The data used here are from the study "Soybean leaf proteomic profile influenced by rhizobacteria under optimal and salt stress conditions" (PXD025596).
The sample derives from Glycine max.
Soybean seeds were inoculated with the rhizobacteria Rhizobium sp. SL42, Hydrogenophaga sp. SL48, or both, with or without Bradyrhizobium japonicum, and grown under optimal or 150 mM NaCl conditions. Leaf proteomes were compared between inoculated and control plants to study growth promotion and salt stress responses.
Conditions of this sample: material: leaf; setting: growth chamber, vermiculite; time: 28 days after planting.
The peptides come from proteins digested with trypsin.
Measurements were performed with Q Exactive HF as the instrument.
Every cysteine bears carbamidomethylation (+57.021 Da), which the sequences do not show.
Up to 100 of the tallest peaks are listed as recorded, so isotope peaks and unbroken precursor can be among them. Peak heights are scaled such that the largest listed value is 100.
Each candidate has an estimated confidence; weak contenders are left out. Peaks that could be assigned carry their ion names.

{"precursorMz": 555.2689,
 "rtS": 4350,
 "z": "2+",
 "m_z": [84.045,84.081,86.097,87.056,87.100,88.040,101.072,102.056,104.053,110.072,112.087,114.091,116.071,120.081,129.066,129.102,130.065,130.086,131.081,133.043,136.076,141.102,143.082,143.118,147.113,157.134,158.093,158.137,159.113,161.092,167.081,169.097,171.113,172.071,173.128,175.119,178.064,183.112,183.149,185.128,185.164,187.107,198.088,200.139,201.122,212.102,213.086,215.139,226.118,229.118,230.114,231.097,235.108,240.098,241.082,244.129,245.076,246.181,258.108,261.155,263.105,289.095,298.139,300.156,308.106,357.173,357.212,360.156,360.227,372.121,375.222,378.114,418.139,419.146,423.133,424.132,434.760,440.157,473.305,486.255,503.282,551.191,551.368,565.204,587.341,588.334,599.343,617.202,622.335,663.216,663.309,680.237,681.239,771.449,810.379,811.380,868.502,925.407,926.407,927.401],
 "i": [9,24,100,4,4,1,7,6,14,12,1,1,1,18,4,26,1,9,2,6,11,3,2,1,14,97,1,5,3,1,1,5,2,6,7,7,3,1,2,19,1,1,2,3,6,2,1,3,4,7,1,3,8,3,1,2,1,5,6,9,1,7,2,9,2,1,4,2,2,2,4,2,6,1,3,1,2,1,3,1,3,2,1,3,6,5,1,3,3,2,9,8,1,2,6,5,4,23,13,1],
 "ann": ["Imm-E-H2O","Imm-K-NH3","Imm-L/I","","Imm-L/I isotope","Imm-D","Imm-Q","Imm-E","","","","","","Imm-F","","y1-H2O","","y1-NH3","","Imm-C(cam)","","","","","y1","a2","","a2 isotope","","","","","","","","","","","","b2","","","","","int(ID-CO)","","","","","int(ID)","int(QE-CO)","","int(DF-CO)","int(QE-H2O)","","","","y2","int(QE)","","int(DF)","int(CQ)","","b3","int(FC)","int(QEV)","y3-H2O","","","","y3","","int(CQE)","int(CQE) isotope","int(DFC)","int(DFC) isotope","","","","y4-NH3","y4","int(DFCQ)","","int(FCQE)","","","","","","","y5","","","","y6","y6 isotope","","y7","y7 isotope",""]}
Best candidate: AIDFCQEVK
Probability correct: 99%
PTMs: only the fixed ones
Formula: C48H76N12O16S
Calculated monoisotopic mass: 1108.5223 Da
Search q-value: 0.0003
Order not shown by the fragments: A1-I2